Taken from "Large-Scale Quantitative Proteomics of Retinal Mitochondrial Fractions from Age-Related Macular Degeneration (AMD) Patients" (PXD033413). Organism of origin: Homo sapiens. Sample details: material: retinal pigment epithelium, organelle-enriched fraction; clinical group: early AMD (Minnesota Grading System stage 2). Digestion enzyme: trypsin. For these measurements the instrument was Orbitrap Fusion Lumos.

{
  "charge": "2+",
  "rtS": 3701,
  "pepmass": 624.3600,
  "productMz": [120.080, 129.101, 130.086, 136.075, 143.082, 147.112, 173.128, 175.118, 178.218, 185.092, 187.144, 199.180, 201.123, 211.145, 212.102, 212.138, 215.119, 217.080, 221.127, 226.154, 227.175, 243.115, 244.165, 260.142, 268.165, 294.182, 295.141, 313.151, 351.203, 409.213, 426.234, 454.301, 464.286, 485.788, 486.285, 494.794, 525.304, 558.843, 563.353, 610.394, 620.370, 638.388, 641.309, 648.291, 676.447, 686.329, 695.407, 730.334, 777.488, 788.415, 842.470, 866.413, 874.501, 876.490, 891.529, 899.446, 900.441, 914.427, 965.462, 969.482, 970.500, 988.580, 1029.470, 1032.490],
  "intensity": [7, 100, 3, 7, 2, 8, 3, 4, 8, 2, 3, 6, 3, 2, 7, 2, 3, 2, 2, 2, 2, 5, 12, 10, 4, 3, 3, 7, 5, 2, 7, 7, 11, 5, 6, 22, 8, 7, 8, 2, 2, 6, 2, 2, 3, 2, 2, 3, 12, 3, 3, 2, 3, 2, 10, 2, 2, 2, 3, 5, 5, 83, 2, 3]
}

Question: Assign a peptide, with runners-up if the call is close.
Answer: MKPNTLVLGFK, near certain, 99%

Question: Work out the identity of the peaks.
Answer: imm. F = 120.080, y1-H2O = 129.101, y1-NH3 = 130.086, y1 = 147.112, internal-PN = 212.102, internal-KP = 226.154, b2-NH3 = 243.115, b2 = 260.142, y2 = 294.182, internal-PNT-H2O = 295.141, internal-PNT = 313.151, y3 = 351.203, internal-PNTL = 426.234, y4 = 464.286, y9-H2O^2 = 485.788, y9-NH3^2 = 486.285, y9^2 = 494.794, internal-PNTLV = 525.304, y10^2 = 558.843, y5 = 563.353, internal-PNTLVL = 638.388, y6 = 676.447, y7 = 777.488, y8-NH3 = 874.501, y8 = 891.529, y9 = 988.580

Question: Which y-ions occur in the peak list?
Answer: y1, y2, y3, y4, y5, y6, y7, y8, y9 and y10.

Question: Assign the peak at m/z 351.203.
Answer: The peak at m/z 351.203 belongs to y3, i.e. the last 3 residues (GFK), charge 1+.